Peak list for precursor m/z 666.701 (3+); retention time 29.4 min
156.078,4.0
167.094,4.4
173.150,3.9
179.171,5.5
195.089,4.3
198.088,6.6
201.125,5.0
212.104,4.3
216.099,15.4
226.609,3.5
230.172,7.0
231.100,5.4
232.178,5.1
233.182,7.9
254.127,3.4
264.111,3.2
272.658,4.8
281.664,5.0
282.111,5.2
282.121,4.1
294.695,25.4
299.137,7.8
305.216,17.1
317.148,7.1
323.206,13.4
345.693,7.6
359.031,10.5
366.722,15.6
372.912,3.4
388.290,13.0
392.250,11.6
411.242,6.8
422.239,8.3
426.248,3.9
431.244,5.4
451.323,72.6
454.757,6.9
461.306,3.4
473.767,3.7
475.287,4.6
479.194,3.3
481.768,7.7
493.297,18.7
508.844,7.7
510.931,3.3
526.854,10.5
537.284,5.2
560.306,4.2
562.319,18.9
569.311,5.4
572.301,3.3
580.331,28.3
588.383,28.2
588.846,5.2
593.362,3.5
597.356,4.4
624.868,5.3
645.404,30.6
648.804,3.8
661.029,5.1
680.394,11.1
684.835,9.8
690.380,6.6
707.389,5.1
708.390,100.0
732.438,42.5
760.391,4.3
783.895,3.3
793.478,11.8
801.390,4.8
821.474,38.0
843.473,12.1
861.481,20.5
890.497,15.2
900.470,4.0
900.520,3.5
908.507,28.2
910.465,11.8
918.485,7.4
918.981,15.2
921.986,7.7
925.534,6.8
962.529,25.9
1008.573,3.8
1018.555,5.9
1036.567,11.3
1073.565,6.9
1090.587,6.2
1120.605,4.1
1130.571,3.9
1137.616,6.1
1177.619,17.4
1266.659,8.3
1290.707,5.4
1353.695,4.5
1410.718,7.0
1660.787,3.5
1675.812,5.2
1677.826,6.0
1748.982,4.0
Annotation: 167.094 = internal GH-CO, 195.089 = internal GH, 198.088 = internal SQ-H2O, 201.125 = internal LS, 216.099 = internal SQ, 231.100 = internal TE, 264.111 = internal SGH-H2O, 282.121 = internal SGH, 294.695 = y(2)²⁺, 299.137 = internal TSQ-H2O, 305.216 = tag ion, 317.148 = internal TSQ, 323.206 = y(3)²⁺, 366.722 = y(4)²⁺, 392.250 = b(1), 422.239 = y(5)-H2O²⁺, 431.244 = y(5)²⁺, 451.323 = y(1), 475.287 = b(2)-H2O, 481.768 = y(6)²⁺, 493.297 = b(2), 537.284 = y(7)-NH3²⁺, 562.319 = b(3)-H2O, 580.331 = b(3), 588.383 = y(2), 645.404 = y(3), 661.029 = parent-NH3³⁺, 680.394 = a(4), 690.380 = b(4)-H2O, 708.390 = b(4), 732.438 = y(4), 793.478 = a(5), 821.474 = b(5), 843.473 = y(5)-H2O, 861.481 = y(5), 890.497 = b(6)-H2O, 908.507 = b(6), 962.529 = y(6), 1008.573 = a(7), 1018.555 = b(7)-H2O, 1036.567 = b(7), 1073.565 = y(7)-NH3, 1090.587 = y(7), 1137.616 = b(8), 1177.619 = y(8), 1266.659 = b(9), 1290.707 = y(9), 1353.695 = b(10), 1410.718 = b(11)
Best hit: [+304.2071]-STSQLSQTESGHK[+304.2071]
Probability correct: 99%
Alternatives: n/a
Mods: a TMTpro tag on the N-terminus and a TMTpro tag on K13 | Chemical formula: C71[13C]14H142N20[15N]4O30 | Matched intensity: 73% | Bond coverage: 12 of 12 | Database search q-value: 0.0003 | Source protein: Regulating synaptic membrane exocytosis protein 1 (Rims1, Q99NE5) | Location: 1219-1231 | Organism: Mus musculus | Precursor neutral mass: 1997.081 Da

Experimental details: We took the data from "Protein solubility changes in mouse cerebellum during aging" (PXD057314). Biological source: Mus musculus. Recorded for this sample: run type: fraction series; material: cerebellum; fraction: 64. The protease used was trypsin. The measurements used Orbitrap Exploris 480 as the mass spectrometer and HCD for fragmentation.